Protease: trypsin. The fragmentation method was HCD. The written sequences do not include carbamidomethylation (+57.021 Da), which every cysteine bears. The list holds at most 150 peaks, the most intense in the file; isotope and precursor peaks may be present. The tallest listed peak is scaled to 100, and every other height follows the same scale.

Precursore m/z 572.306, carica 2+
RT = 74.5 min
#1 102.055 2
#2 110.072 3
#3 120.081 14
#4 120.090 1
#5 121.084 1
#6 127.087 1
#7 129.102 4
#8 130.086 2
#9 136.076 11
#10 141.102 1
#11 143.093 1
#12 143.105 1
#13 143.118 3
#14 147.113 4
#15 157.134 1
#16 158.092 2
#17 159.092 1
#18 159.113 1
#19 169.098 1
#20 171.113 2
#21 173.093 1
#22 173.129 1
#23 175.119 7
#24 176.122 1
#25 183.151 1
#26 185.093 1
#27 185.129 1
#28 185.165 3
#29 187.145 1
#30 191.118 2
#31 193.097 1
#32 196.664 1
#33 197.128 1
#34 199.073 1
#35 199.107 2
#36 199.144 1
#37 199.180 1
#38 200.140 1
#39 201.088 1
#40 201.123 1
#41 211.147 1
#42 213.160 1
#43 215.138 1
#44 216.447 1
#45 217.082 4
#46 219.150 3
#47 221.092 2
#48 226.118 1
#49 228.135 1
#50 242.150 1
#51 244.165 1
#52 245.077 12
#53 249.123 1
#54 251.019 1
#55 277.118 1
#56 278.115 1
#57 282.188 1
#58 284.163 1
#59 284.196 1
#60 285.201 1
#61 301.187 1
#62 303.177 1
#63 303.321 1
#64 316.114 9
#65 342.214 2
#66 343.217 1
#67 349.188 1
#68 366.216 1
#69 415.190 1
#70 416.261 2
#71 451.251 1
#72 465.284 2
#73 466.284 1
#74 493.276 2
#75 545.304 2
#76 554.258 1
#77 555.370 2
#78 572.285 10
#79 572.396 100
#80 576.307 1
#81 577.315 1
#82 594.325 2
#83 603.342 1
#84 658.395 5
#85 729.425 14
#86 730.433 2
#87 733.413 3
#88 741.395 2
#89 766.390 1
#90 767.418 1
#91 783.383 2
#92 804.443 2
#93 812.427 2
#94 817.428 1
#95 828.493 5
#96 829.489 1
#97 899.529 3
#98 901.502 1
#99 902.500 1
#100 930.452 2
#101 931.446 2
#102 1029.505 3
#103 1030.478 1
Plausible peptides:
1. DEAVALEIQR	99%
Modifications: none | Molecular formula: C48H82N14O18 | Matched intensity: 21% | Cleavages seen: 7 of 9 | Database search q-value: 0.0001 | Neutral mass: 1142.597 Da | Order not fixed by the main ion series: D1-E2, A5-L6
Assigned peaks:
m/z 102.055: E immonium
m/z 158.092: y1-NH3
m/z 175.119: y1
m/z 176.122: y1 isotope
m/z 217.082: a2
m/z 242.150: int(AVA)
m/z 245.077: b2
m/z 284.196: int(VAL)
m/z 303.177: y2
m/z 316.114: b3
m/z 416.261: y3
m/z 545.304: y4
m/z 729.425: y6
m/z 730.433: y6 isotope
m/z 828.493: y7
m/z 899.529: y8